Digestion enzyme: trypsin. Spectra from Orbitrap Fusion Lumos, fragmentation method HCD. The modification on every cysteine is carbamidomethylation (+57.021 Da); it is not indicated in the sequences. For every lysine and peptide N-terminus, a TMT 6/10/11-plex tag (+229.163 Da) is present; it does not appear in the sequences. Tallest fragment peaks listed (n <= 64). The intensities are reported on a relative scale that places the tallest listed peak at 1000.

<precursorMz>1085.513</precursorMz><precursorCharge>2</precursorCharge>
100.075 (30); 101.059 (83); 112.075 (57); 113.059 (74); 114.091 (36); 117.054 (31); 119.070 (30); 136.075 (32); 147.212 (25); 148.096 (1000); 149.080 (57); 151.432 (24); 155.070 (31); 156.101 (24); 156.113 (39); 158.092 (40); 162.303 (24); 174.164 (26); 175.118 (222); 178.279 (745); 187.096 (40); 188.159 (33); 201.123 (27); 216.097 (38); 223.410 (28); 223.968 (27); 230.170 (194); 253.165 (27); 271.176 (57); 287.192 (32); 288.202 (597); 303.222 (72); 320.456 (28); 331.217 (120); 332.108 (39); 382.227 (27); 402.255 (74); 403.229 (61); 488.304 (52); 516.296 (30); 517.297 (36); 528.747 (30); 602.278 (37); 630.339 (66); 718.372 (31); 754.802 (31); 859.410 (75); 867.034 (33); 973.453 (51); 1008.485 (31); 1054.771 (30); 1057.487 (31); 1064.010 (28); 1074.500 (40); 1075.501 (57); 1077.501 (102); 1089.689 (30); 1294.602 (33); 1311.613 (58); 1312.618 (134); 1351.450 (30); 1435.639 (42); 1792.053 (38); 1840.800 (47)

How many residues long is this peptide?
Number of residues: 17.

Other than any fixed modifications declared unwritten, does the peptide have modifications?
The answer is no.

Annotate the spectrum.
175.118 y1 +R
288.202 y2 +L
403.229 y3 +D
718.372 y6 +VSE
1311.613 y11
331.217 b1 +T
402.255 b2 +A
516.296 b3 +N
630.339 b4 +N
859.410 b6 +ND
973.453 b7 +N
1074.500 b8 +T
158.092 y1-NH3
271.176 y2-NH3
602.278 y5-NH3
303.222 a1
488.304 a3
332.108 int(SED)
136.075 immonium Y
230.170 tag ion

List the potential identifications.
TANNNDNTYSQVSEDLR
How sure: confident
Also possible: nothing close